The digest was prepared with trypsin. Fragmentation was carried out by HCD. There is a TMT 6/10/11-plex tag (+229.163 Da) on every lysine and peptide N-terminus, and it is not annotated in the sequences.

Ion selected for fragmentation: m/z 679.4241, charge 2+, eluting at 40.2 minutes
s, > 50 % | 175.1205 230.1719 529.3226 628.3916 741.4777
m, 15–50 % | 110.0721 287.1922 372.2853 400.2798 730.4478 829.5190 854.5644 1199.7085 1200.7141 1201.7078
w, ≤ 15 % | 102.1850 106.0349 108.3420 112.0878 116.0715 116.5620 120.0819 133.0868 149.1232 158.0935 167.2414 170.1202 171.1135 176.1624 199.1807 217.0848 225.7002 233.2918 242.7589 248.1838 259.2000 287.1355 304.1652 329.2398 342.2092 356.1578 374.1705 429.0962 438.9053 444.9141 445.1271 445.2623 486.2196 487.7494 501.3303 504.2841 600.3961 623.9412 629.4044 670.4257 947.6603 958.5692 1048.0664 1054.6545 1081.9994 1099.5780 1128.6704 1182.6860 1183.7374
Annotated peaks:
| m/z | ion |
|---|---|
| 175.12 | y1 |
| 304.17 | y2 |
| 504.28 | y4 |
| 730.45 | y6 |
| 829.52 | y7 |
| 958.57 | y8 |
| 287.19 | b1 |
| 400.28 | b2 |
| 529.32 | b3 |
| 628.39 | b4 |
| 741.48 | b5 |
| 854.56 | b6 |
| 1183.74 | b9 |
| 158.09 | y1-17 |
| 287.14 | y2-17 |
| 374.17 | y3-17 |
| 259.20 | a1 |
| 372.29 | a2 |
| 501.33 | a3 |
| 600.40 | a4 |
| 670.43 | prec-18^2+ |
| 217.08 | int SE |
| 112.09 | R-17 immonium |
| 230.17 | tag ion |
Proposed sequence: GIEVLLLSER
Confidence: high, 99%
PTMs: only the fixed ones; Error: +11.5 ppm; Stretches of unproven order: L7-S8